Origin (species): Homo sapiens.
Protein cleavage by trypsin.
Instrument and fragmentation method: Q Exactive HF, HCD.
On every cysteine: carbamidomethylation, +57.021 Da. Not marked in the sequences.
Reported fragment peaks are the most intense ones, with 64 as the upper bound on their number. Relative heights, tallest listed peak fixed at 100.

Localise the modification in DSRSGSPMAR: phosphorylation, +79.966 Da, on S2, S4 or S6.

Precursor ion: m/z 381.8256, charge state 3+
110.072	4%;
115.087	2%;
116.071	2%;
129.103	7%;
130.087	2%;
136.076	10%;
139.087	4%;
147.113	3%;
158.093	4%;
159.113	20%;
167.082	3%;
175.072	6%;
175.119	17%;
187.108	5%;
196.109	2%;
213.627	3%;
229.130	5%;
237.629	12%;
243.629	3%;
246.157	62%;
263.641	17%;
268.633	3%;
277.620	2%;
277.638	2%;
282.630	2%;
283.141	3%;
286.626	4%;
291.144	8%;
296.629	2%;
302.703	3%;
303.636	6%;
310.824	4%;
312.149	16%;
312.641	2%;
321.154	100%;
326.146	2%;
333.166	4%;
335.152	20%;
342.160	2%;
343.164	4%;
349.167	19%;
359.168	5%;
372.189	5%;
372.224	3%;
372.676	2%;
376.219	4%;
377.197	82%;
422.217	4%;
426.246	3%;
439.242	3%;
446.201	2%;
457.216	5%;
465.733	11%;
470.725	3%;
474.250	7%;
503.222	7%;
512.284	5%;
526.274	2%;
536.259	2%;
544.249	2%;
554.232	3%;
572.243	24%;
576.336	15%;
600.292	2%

Answer: S6 (DSRSGS(ph)PMAR). Putting the modification on S6 matches b4+ at 446.201 and b5+ at 503.222; putting it on S4 does not. A modification at S6 accounts for b3+ at 359.168, b4+ at 446.201 and b5+ at 503.222, whereas one at S2 does not.

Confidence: 98%
What each peak is: y1-NH3+ (158.093), a2+ (175.072), y1+ (175.119), y2-NH3+ (229.130), y4++ (237.629), y2+ (246.157), b6-H3PO4++ (286.626), b7-H3PO4++ (335.152), prec-H3PO4+++ (349.167), b3+ (359.168), y3+ (377.197), y8-H3PO4++ (422.217), b4+ (446.201), y9-H3PO4++ (465.733), y4+ (474.250), b5+ (503.222), b6-H3PO4+ (572.243), y6-H3PO4+ (600.292)